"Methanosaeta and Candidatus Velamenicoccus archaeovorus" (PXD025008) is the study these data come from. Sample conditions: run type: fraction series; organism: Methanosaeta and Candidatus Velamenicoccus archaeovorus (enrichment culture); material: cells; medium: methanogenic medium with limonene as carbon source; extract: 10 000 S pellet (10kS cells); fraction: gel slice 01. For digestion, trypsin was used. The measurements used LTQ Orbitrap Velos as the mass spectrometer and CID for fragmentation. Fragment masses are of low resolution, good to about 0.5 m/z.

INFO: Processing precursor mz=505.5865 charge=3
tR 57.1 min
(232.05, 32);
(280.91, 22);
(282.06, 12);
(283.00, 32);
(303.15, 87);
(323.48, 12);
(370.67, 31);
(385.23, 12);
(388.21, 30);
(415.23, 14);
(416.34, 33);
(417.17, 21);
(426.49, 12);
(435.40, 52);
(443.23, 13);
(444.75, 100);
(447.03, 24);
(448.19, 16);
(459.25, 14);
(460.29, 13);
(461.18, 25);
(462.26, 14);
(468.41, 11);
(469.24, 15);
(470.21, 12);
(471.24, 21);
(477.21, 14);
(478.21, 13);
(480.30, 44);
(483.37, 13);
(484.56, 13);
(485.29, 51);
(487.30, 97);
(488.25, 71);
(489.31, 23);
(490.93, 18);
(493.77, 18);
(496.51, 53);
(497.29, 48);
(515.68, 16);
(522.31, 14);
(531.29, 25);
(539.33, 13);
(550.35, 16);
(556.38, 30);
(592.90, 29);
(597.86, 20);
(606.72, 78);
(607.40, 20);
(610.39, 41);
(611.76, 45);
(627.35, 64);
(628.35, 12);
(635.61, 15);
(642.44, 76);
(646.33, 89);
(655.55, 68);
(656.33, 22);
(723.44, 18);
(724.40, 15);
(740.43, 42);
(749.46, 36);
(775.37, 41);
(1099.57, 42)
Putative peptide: AADNIAALEDDIAGR
P(correct): 99%
Could also be: none found
Formula: C62H103N19O25
Theoretical neutral mass: 1513.7372 Da
Share of listed intensity explained: 50%
Backbone bonds with an ion: 9 of 14
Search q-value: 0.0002
Precursor neutral mass: 1513.738 Da
Peak annotations:
(232.05, 32) "y2";
(280.91, 22) "unknown";
(282.06, 12) "unknown";
(283.00, 32) "unknown";
(303.15, 87) "y3";
(323.48, 12) "unknown";
(370.67, 31) "b8²⁺";
(385.23, 12) "unknown";
(388.21, 30) "y7²⁺";
(415.23, 14) "unknown";
(416.34, 33) "y4";
(417.17, 21) "unknown";
(426.49, 12) "b9-H2O²⁺";
(435.40, 52) "b9²⁺";
(443.23, 13) "unknown";
(444.75, 100) "y8²⁺";
(447.03, 24) "unknown";
(448.19, 16) "unknown";
(459.25, 14) "unknown";
(460.29, 13) "unknown";
(461.18, 25) "unknown";
(462.26, 14) "unknown";
(468.41, 11) "unknown";
(469.24, 15) "unknown";
(470.21, 12) "unknown";
(471.24, 21) "unknown";
(477.21, 14) "unknown";
(478.21, 13) "unknown";
(480.30, 44) "y9²⁺";
(483.37, 13) "unknown";
(484.56, 13) "unknown";
(485.29, 51) "b5";
(487.30, 97) "unknown";
(488.25, 71) "unknown";
(489.31, 23) "unknown";
(490.93, 18) "unknown";
(493.77, 18) "unknown";
(496.51, 53) "unknown";
(497.29, 48) "unknown";
(515.68, 16) "y10²⁺";
(522.31, 14) "unknown";
(531.29, 25) "y5";
(539.33, 13) "unknown";
(550.35, 16) "b11²⁺";
(556.38, 30) "b6";
(592.90, 29) "unknown";
(597.86, 20) "b12-H2O²⁺";
(606.72, 78) "b12²⁺";
(607.40, 20) "unknown";
(610.39, 41) "unknown";
(611.76, 45) "unknown";
(627.35, 64) "b7";
(628.35, 12) "unknown";
(635.61, 15) "unknown";
(642.44, 76) "b13²⁺";
(646.33, 89) "y6";
(655.55, 68) "unknown";
(656.33, 22) "unknown";
(723.44, 18) "b8-NH3";
(724.40, 15) "unknown";
(740.43, 42) "b8";
(749.46, 36) "unknown";
(775.37, 41) "y7";
(1099.57, 42) "b11"